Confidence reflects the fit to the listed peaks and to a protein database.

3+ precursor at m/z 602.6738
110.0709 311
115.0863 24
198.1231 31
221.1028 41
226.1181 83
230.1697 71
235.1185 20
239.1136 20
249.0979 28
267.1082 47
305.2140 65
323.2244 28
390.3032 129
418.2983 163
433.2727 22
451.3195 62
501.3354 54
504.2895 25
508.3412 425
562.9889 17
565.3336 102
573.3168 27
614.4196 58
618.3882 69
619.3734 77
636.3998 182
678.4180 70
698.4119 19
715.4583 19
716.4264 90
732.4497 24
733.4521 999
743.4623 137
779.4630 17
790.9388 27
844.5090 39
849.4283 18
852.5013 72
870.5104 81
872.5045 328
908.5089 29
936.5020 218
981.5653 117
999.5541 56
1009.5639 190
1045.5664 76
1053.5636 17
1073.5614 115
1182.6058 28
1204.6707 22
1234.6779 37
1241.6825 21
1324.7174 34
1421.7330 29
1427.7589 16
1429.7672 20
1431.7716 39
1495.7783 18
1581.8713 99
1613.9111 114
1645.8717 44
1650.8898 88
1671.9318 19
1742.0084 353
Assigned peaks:
  451.3195 y_1
  508.3412 y_2
  636.3998 y_3
  733.4521 y_4
  870.5104 y_5
  999.5541 y_6
  1241.6825 y_8
  418.2983 b_1
  565.3336 b_2
  678.4180 b_3
  936.5020 b_5
  1073.5614 b_6
  618.3882 y_3-H2O
  619.3734 y_3-NH3
  716.4264 y_4-NH3
  1324.7174 y_9-CH4SO
  501.3354 b_2-CH4SO
  614.4196 b_3-CH4SO
  743.4623 b_4-CH4SO
  872.5045 b_5-CH4SO
  1009.5639 b_6-CH4SO
  1234.6779 b_8-CH4SO
  390.3032 a_1
  908.5089 a_5
  1045.5664 a_6
  198.1231 internal PQ-CO
  226.1181 internal PQ
  235.1185 internal HP
  239.1136 internal EH-CO
  249.0979 internal EH-H2O
  267.1082 internal EH
  110.0709 immonium H
  305.2140 whole tag
Assignment: (+304.21)-IM(+15.99)LEEHPQGK(+304.21) - 0.99
Share of listed intensity explained: 74% | Bond coverage: 9 of 9 | Precursor neutral mass: 1805.000 Da

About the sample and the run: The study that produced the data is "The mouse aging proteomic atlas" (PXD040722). This one is from Mus musculus. The peptides come from proteins digested with trypsin. Instrument: Orbitrap Fusion Lumos.